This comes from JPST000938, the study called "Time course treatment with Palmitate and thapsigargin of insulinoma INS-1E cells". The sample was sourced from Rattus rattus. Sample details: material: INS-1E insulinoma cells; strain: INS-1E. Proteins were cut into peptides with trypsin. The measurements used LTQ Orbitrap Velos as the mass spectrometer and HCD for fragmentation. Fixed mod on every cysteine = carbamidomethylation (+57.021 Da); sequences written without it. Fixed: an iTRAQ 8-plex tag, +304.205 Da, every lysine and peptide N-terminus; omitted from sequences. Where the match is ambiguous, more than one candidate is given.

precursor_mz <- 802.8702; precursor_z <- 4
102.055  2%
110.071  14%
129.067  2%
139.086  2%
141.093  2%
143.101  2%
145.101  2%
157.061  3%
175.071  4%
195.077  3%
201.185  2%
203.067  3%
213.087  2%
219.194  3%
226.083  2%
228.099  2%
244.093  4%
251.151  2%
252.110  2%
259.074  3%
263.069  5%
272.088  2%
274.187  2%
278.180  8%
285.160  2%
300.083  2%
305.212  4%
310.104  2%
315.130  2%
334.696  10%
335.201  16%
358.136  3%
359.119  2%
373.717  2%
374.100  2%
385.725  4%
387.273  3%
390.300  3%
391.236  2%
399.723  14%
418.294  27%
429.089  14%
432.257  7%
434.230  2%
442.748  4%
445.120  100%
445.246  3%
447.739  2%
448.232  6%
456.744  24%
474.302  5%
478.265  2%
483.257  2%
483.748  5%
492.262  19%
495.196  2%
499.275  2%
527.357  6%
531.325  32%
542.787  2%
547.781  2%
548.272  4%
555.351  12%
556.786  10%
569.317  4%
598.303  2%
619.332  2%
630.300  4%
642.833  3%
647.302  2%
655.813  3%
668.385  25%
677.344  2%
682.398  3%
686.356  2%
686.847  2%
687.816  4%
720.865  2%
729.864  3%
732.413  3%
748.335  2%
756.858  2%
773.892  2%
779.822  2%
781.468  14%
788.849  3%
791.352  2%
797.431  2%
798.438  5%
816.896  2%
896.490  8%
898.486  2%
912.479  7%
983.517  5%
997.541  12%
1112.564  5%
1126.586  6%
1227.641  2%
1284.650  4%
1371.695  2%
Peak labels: y2 274.187, y3 387.273, y4 474.302, y5 531.325, y6 668.385, y6++ 334.696, y7 781.468, y7++ 391.236, y8 896.490, y9 997.541, y9++ 499.275, y10 1126.586, y11 1227.641, y12 1284.650, y12++ 642.833, y13 1371.695, y13++ 686.356, y14++ 729.864, y16++ 816.896, b1 418.294, b2 555.351, b2++ 278.180, b3++ 335.201, b4 798.438, b4++ 399.723, b5 912.479, b5++ 456.744, b6 983.517, b6++ 492.262, b7 1112.564, b7++ 556.786, b8++ 630.300, b9++ 687.816, b11++ 788.849, y13-H2O++ 677.344, y14-H2O++ 720.865, b5-H2O++ 447.739, b5-NH3++ 448.232, b6-H2O++ 483.257, b6-NH3++ 483.748, b7-H2O++ 547.781, b7-NH3++ 548.272, a1 390.300, a2 527.357, internal-SS-H2O 157.061, internal-SS 175.071, internal-DS 203.067, internal-NE-H2O 226.083, internal-NE 244.093, internal-LH 251.151, internal-HN 252.110, internal-M[Oxidation]D 263.069, internal-ENA 315.130, internal-NEN 358.136, internal-HNEN 495.196, Imm-E 102.055, Imm-H 110.071, whole tag 305.212, y13++ isotope 686.847
Best candidate: LHNENAEM[Oxidation]DSDSSSSGTETDLHGSLRV (confidence 99%)
Chemical formula: C121[13C]7H206N39[15N]O54S
Calculated mass: 3207.4529 Da
Precursor mass error: -0.4 ppm
Explained intensity: 65%
Protein match: Ubiquitin-conjugating enzyme E2 Z (Ube2z, Q3B7D1)
Residues: 330-356
Neutral mass: 3207.452 Da
Stretches of unproven order: S10-D11, R26-V27